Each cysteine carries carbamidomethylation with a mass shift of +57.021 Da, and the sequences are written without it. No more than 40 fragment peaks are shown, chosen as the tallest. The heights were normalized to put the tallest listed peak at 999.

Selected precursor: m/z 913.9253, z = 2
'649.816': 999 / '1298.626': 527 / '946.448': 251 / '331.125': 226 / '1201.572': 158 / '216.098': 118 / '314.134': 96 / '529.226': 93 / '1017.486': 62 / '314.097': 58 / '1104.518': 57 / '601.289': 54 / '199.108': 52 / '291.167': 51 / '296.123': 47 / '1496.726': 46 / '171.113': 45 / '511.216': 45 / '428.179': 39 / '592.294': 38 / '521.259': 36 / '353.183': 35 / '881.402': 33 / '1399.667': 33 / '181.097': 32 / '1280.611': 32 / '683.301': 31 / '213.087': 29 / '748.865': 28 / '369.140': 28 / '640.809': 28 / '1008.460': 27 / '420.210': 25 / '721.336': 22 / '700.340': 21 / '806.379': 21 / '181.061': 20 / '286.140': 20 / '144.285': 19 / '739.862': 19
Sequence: SQDPTPPSAPQEATEGSK
Match confidence: 99%
Mods: none
Chemical formula: C75H119N21O32
Calculated mass: 1825.8330 Da
Precursor mass error: +1.7 ppm
Backbone bonds with an ion: 13 of 17
Protein match: Serine/threonine-protein phosphatase 6 regulatory subunit 1 (PPP6R1, Q9UPN7)
Measured neutral mass: 1825.836 Da
Stretches of unproven order: S1-Q2, P10-Q11, G16-K18
Assigned peaks:
'649.816': 999 = y13++ / '1298.626': 527 = y13 / '946.448': 251 = y9 / '331.125': 226 = b3 / '1201.572': 158 = y12 / '216.098': 118 = b2 / '314.134': 96 = DPT internal / '529.226': 93 = b5 / '1017.486': 62 = y10 / '314.097': 58 = b3-NH3 / '1104.518': 57 = y11 / '601.289': 54 = y12++ / '199.108': 52 = PT internal / '291.167': 51 = y3 / '296.123': 47 = DPT-H2O internal / '1496.726': 46 = y15 / '171.113': 45 = PT-CO internal / '511.216': 45 = b5-H2O / '428.179': 39 = b4 / '592.294': 38 = y6 / '521.259': 36 = y5 / '353.183': 35 = PPSA internal / '881.402': 33 = b9 / '1399.667': 33 = y14 / '181.097': 32 = PT-H2O internal / '1280.611': 32 = y13-H2O / '683.301': 31 = n/a / '213.087': 29 = DP internal / '748.865': 28 = y15++ / '369.140': 28 = n/a / '640.809': 28 = y13-H2O++ / '1008.460': 27 = n/a / '420.210': 25 = y4 / '721.336': 22 = y7 / '700.340': 21 = y14++ / '806.379': 21 = y16++ / '181.061': 20 = n/a / '286.140': 20 = n/a / '144.285': 19 = n/a / '739.862': 19 = y15-H2O++

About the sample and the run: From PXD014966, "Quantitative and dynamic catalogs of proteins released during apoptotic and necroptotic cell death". The sample was sourced from Homo sapiens. Experimental condition: time: 7 h; method: label-free. Digestion protease: trypsin. The spectra were recorded with HCD fragmentation.